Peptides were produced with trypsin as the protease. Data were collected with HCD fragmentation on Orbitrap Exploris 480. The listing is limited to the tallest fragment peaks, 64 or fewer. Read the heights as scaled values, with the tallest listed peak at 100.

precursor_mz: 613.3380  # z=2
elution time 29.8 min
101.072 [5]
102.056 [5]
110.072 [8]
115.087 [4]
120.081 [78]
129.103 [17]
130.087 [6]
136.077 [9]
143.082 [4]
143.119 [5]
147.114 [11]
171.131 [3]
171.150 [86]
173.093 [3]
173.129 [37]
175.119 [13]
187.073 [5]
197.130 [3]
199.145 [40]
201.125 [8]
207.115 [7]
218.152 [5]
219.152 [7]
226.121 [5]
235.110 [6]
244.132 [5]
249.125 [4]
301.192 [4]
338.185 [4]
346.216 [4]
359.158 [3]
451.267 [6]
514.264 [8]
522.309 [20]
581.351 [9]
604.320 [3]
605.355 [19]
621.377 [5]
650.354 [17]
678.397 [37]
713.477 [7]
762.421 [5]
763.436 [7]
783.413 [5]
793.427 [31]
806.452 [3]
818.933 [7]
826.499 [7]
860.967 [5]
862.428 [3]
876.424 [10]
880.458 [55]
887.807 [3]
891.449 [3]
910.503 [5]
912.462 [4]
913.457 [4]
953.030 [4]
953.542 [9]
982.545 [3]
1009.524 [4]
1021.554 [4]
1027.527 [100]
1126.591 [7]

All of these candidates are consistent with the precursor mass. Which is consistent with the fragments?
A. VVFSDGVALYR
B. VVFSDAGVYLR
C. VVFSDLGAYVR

The peptide is VVFSDGVALYR (A). Matched b and y ions per candidate: 13 for A, 10 for B and 9 for C.

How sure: confident
Interpreted peaks: {"Imm-F": 120.08, "Imm-Y": 136.08, "a2": 171.15, "y1": 175.12, "b2": 199.15, "int. FS-CO": 207.12, "int. FS": 235.11, "y2": 338.19, "b3": 346.22, "int. SDGV": 359.16, "y3": 451.27, "y9²⁺": 514.26, "y4": 522.31, "y5": 621.38, "y6": 678.40, "y7": 793.43, "y8": 880.46, "y9-H2O": 1009.52, "y9": 1027.53, "y10": 1126.59}